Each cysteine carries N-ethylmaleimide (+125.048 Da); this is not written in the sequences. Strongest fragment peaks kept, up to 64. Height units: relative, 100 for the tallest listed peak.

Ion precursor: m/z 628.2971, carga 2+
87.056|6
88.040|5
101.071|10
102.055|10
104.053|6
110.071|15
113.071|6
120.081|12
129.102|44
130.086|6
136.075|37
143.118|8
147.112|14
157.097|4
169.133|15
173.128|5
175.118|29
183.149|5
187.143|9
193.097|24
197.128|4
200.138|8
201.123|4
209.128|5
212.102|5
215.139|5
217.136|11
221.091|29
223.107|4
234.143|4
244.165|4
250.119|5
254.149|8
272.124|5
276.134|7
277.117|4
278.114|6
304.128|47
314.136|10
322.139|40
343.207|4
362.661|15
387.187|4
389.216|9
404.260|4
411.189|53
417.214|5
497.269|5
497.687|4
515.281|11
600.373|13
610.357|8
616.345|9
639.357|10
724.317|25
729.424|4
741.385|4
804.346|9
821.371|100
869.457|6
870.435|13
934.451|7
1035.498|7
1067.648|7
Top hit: GYTLPPHCSR
Confidence: 99%
Mods: only the fixed ones; Elemental formula: C55H82N16O16S; Monoisotopic mass: 1254.5815 Da; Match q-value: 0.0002; Species: Rattus norvegicus; Measured neutral mass: 1254.580 Da
Assigned peaks: imm H at 110.07 | imm Y at 136.08 | y1 at 175.12 | int(TL-CO) at 187.14 | a2 at 193.10 | int(TL-H2O) at 197.13 | int(TL) at 215.14 | b2 at 221.09 | b3-H2O at 304.13 | b3 at 322.14 | y5 2+ at 362.66 | y6 2+ at 411.19 | b4-H2O at 417.21 | y5 at 724.32 | y6-NH3 at 804.35 | y6 at 821.37 | y7 at 934.45 | y8 at 1035.50

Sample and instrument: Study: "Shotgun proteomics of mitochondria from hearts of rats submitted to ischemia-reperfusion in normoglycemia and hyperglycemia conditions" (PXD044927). This one is from Rattus norvegicus. Experimental condition: material: cardiac mitochondria; treatment: ex vivo ischemia-reperfusion; medium: hyperglycemic Krebs-Henseleit buffer. The digest was prepared with trypsin. The mass spectrometer used for acquisition was Q Exactive HF.